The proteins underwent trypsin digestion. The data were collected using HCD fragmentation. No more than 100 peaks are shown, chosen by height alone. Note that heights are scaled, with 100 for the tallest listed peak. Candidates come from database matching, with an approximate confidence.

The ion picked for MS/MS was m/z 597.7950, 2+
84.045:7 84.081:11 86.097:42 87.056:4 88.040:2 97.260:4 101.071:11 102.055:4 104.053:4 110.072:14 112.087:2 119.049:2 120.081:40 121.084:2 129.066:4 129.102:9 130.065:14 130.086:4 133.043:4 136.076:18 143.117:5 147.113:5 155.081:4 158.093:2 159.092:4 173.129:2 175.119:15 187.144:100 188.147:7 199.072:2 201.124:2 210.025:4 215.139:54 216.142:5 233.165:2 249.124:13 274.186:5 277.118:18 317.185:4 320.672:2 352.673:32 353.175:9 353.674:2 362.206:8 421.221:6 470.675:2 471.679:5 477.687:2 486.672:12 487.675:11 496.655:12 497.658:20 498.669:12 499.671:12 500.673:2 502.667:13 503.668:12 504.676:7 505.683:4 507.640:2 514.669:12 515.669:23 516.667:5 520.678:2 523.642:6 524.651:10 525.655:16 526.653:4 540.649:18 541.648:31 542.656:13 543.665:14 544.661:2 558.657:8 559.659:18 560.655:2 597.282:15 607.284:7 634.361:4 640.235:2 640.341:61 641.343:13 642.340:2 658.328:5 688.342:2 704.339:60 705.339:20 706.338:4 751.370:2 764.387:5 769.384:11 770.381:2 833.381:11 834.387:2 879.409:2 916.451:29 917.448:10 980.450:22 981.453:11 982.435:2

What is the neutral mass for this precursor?
1193.575 Da, from (m/z − 1.00728) × 2.

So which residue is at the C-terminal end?
It is arginine (R).

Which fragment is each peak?
175.119 [y1 +R], 274.186 [y2 +V], 421.221 [y3 +M[Oxidation]], 607.284 [y5 +GE], 704.339 [y6 +P], 352.673 [y6++], 833.381 [y7 +E], 980.450 [y8 +F], 215.139 [b2 +TL], 362.206 [b3 +F], 158.093 [y1-NH3], 640.341 [y6-CH4SO], 320.672 [y6-CH4SO++], 769.384 [y7-CH4SO], 916.451 [y8-CH4SO], 187.144 [a2], 155.081 [int. PG], 249.124 [int. FE-CO], 277.118 [int. FE], 84.045 [imm E-H2O], 86.097 [imm L/I], 102.055 [imm E], 104.053 [imm M], 112.087 [imm R-NH3], 120.081 [imm F], 121.084 [imm F isotope], 188.147 [a2 isotope], 216.142 [b2 isotope], 353.175 [y6++ isotope], 353.674 [y6++ 2nd isotope], 641.343 [y6-CH4SO isotope], 642.340 [y6-CH4SO 2nd isotope], 705.339 [y6 isotope], 706.338 [y6 2nd isotope], 770.381 [y7-CH4SO isotope], 834.387 [y7 isotope], 917.448 [y8-CH4SO isotope], 981.453 [y8 isotope]

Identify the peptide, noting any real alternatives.
TLFEPGEM[Oxidation]VR
Conf.: 99%
Alternatives: nothing close

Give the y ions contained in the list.
y1, y2, y3, y5, y6, y7 and y8.

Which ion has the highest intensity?
m/z 187.144 is a2: the first 2 residues (TL), charge 1+, minus CO.

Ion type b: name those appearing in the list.
b2 and b3.